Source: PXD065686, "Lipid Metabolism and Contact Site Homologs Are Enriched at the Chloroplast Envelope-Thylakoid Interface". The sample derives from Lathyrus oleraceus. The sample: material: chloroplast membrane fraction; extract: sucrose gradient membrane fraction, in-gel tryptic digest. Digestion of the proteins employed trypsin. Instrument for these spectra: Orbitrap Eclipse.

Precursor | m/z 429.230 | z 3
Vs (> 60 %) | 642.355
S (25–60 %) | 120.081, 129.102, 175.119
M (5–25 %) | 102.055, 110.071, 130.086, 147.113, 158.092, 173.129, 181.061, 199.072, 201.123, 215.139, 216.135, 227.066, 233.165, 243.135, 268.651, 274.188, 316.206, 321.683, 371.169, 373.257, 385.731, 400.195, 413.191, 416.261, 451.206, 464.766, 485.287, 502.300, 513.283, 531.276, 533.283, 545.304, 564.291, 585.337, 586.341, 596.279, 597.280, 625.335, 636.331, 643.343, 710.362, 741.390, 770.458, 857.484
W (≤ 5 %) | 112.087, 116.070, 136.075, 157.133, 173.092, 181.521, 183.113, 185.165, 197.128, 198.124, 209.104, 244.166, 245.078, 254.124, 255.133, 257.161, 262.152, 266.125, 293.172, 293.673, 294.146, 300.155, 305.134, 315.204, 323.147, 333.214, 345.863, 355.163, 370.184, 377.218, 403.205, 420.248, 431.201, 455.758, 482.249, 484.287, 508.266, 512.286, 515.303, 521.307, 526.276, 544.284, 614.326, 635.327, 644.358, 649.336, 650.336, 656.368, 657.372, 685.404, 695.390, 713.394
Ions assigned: 175.119 y1, 416.261 y3, 545.304 y4, 642.355 y5, 321.683 y5++, 770.458 y6, 385.731 y6++, 857.484 y7, 464.766 y8++, 521.307 y9++, 245.078 b2, 741.390 b7, 158.092 y1-NH3, 625.335 y5-NH3, 377.218 y6-NH3++, 420.248 y7-H2O++, 455.758 y8-H2O++, 227.066 b2-H2O, 102.055 a1, 643.343 prec++, 300.155 DLA internal, 355.163 PEQ internal, 112.087 immonium R-NH3
Sequence: EDLASKPEQIR (0.99)
PTMs: none
Cleavages seen: 8 of 10
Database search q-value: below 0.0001
Source protein: Elongation factor Ts, mitochondrial (EFTS, A0A9D4YQ80)
Residues: 726-736
Precursor neutral mass: 1284.668 Da
Probably co-isolated: NAHQLAM[Oxidation]EVVR/3 at m/z 428.56, with 274.188 y2, 323.147 b3, 373.257 y3, 451.206 b4, 502.300 y4, 564.291 b5, 635.327 b6, 649.336 y5